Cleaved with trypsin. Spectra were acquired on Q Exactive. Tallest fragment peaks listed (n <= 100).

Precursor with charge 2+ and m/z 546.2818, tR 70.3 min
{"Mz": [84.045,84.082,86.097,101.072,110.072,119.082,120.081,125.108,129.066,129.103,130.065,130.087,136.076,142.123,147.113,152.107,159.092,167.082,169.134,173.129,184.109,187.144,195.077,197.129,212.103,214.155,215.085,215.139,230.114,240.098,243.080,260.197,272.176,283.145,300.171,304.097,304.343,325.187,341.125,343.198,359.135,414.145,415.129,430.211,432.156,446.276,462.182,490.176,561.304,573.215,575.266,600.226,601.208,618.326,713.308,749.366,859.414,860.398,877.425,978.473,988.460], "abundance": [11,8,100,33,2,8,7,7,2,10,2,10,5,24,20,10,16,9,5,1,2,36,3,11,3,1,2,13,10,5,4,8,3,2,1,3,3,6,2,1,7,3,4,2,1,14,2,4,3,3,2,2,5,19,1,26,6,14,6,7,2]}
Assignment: LTQMGDWLK
Reliability: firm, 99%
Other contenders: -
Mods: none
Matched intensity: 76%
Bonds covered: 8 of 8
Interpreted peaks:
84.045: immonium Q-NH3
84.082: immonium K-NH3
86.097: immonium L/I
101.072: immonium Q
129.103: y(1)-H2O
130.087: y(1)-NH3
147.113: y(1)
159.092: immonium W
187.144: a(2)
197.129: b(2)-H2O
212.103: int(TQ-H2O)
215.139: b(2)
230.114: int(TQ)
260.197: y(2)
272.176: int(WL-CO)
300.171: int(WL)
304.097: int(MGD)
325.187: b(3)-H2O
343.198: b(3)
359.135: int(GDW)
430.211: y(7)-H2O²⁺
432.156: int(QMGD)
446.276: y(3)
490.176: int(MGDW)
561.304: y(4)
618.326: y(5)
749.366: y(6)
859.414: y(7)-H2O
860.398: y(7)-NH3
877.425: y(7)
978.473: y(8)